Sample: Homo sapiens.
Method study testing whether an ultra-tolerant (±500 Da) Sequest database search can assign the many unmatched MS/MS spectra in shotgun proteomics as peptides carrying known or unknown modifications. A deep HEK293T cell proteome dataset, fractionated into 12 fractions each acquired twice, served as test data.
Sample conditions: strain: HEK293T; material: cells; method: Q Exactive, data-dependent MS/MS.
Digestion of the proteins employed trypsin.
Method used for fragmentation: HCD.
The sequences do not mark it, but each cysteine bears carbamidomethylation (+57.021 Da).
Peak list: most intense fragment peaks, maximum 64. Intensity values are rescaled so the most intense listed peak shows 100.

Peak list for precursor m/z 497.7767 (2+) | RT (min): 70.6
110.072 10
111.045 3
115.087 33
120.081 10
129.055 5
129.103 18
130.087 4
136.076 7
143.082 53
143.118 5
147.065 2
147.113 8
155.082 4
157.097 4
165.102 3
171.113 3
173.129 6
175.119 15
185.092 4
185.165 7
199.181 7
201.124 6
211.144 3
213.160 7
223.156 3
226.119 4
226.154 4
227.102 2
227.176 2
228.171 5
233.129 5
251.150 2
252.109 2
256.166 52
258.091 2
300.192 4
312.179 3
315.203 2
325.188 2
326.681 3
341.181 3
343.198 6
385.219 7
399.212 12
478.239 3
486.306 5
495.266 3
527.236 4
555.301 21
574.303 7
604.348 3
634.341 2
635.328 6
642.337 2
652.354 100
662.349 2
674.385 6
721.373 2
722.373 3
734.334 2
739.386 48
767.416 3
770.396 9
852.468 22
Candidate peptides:
#1 [+43.0058]-VLSPGVSHR (99%)
PTMs: carbamylation on the N-terminus | Chemical formula: C42H71N15O13 | Calculated mass: 993.5356 Da | Error: +3.3 ppm | Bonds covered: 7 of 8 | Observed mass: 993.539 Da
Peaks accounted for:
175.119	y_1 +R
312.179	y_2 +H
399.212	y_3 +S
555.301	y_5 +GV
652.354	y_6 +P
326.681	y_6^2
739.386	y_7 +S
852.468	y_8 +L
143.082	b_1 +[+43.0058]-V
256.166	b_2 +L
343.198	b_3 +S
634.341	y_6-18
635.328	y_6-17
721.373	y_7-18
325.188	b_3-18
115.087	a_1
228.171	a_2
315.203	a_3
129.103	internal GV-28
155.082	internal PG
157.097	internal GV
173.129	internal LS-28
185.092	internal SP
201.124	internal LS
341.181	internal SPGV
478.239	internal PGVSH
110.072	immonium H